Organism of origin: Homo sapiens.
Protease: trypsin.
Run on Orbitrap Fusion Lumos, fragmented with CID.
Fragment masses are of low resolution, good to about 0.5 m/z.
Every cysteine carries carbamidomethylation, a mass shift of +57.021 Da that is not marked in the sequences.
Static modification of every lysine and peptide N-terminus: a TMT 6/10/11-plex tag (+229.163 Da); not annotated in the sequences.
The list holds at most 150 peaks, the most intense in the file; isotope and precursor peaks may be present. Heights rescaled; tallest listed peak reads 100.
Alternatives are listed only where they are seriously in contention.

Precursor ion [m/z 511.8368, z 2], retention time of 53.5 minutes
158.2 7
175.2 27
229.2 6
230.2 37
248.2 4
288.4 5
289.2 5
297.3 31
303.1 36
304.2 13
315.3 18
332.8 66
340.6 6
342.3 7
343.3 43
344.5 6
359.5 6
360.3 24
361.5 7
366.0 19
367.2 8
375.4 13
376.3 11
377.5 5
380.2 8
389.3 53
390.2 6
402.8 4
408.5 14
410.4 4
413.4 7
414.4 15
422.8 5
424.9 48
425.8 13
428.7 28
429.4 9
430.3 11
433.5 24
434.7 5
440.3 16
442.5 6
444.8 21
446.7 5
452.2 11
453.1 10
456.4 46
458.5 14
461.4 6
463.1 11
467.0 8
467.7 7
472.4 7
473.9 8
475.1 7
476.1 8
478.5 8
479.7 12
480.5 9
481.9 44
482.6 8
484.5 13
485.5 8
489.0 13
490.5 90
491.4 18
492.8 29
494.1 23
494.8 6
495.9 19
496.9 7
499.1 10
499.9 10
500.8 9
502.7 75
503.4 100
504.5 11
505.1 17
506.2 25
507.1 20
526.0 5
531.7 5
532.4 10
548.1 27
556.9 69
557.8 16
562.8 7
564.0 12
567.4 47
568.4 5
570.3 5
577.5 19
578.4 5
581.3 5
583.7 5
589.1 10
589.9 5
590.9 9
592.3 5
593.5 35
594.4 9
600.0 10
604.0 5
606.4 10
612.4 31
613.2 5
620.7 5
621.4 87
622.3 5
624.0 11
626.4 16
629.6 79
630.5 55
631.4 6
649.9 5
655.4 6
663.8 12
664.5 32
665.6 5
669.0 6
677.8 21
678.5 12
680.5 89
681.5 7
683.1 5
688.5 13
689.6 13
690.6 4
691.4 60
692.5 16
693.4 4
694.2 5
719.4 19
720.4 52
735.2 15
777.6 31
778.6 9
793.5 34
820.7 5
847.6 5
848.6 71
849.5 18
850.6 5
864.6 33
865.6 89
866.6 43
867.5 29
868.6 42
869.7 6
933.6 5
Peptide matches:
- LLHALAR (confidence 80%)
- ILHALAR (confidence 5%)
- LLHAIAR (confidence 5%)
The sequence fits with Ile and with Leu.
Assignments (top candidate): 175.2 (y1 +R), 430.3 (y4 +ALA), 567.4 (y5 +H), 680.5 (y6 +L), 343.3 (b1 +L), 456.4 (b2 +L), 593.5 (b3 +H), 664.5 (b4 +A), 777.6 (b5 +L), 848.6 (b6 +A), 158.2 (y1-NH3), 229.2 (y2-NH3), 413.4 (y4-NH3), 315.3 (a1), 820.7 (a6), 502.7 (precursor-H2O++), 568.4 (y5 iso1), 594.4 (b3 iso1), 665.6 (b4 iso1), 681.5 (y6 iso1), 778.6 (b5 iso1), 849.5 (b6 iso1)